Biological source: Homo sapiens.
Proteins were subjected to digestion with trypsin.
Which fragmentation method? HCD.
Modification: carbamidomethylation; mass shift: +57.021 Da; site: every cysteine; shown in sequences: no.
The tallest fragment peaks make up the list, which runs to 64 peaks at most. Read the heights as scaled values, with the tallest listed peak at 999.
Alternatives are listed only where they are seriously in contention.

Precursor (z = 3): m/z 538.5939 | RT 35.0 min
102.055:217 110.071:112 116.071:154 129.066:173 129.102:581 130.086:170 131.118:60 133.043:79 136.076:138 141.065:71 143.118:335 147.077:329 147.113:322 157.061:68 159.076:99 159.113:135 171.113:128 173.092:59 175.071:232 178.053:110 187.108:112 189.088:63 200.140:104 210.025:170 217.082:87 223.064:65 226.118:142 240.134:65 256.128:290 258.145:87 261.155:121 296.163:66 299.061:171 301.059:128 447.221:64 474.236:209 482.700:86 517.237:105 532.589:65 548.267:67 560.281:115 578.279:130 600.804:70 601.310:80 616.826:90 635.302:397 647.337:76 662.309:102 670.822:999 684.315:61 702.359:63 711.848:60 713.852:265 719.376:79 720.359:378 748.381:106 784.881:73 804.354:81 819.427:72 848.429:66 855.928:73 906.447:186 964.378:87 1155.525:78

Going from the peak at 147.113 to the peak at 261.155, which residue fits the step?
The two peaks differ by 114.042; this matches asparagine (N), residue mass 114.043.

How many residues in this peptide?
It has 14 residues.

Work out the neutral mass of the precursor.
1612.760 Da [(m/z − 1.00728) × 3].

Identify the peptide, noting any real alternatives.
SSVANCYIRNSTNK
ID confidence: near certain, 99%

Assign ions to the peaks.
y1-H2O+ = 129.102, y1-NH3+ = 130.086, immonium C(cam) = 133.043, immonium Y = 136.076, int. VA-CO = 143.118, a2+ = 147.077, y1+ = 147.113, b2-H2O+ = 157.061, int. SV-CO = 159.113, int. VA = 171.113, y3-NH3++ = 173.092, b2+ = 175.071, int. SV = 187.108, int. ST = 189.088, int. SVA-H2O = 240.134, b3-H2O+ = 256.128, int. SVA = 258.145, y2+ = 261.155, precursor-H2O+++ = 532.589, y9++ = 578.279, y10++ = 635.302, y11-NH3++ = 662.309, y11++ = 670.822, y6-NH3+ = 702.359, y12-NH3++ = 711.848, y6+ = 719.376, y12++ = 720.359